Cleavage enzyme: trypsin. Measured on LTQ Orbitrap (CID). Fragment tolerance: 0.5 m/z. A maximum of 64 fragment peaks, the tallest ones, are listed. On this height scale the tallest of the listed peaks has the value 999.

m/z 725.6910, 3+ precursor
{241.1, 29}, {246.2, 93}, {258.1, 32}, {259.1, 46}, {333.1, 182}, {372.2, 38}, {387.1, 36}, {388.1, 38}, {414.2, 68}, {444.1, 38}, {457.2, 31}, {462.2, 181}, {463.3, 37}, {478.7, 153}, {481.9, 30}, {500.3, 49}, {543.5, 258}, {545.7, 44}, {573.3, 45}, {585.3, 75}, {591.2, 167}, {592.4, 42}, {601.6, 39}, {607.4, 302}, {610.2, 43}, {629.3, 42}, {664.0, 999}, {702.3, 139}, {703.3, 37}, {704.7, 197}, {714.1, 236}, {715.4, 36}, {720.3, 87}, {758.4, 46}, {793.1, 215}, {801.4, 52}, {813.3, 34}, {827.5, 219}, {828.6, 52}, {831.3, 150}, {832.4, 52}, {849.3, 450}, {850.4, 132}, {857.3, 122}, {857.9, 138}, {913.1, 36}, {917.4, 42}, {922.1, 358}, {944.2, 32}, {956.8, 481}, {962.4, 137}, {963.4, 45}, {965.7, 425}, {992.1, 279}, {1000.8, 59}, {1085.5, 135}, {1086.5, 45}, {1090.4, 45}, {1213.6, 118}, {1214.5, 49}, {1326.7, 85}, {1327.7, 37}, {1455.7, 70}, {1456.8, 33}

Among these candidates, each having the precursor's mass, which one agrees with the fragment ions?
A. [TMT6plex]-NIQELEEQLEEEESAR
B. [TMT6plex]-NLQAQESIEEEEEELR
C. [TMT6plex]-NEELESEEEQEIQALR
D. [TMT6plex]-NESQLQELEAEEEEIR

Option A, [TMT6plex]-NIQELEEQLEEEESAR.

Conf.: 0.99
Fragment annotation: 246.2 [y2]; 333.1 [y3]; 444.1 [y4-H2O]; 457.2 [b2]; 462.2 [y4]; 463.3 [y4 isotope]; 478.7 [b6(2+)]; 481.9 [y8(2+)]; 543.5 [b7(2+)]; 545.7 [y9(2+)]; 573.3 [y5-H2O]; 585.3 [b3]; 591.2 [y5]; 607.4 [b8(2+)]; 610.2 [y10(2+)]; 664.0 [b9(2+)]; 702.3 [y6-H2O]; 720.3 [y6]; 793.1 [b11(2+)]; 827.5 [b5]; 828.6 [b5 isotope]; 831.3 [y7-H2O]; 832.4 [y7-H2O isotope]; 849.3 [y7]; 850.4 [y7 isotope]; 857.9 [b12(2+)]; 913.1 [b13-H2O(2+)]; 922.1 [b13(2+)]; 956.8 [b14-H2O(2+)]; 962.4 [y8]; 963.4 [y8 isotope]; 965.7 [b14(2+)]; 992.1 [b15-H2O(2+)]; 1000.8 [b15(2+)]; 1085.5 [b7]; 1086.5 [b7 isotope]; 1090.4 [y9]; 1213.6 [b8]; 1214.5 [b8 isotope]; 1326.7 [b9]; 1327.7 [b9 isotope]; 1455.7 [b10]; 1456.8 [b10 isotope]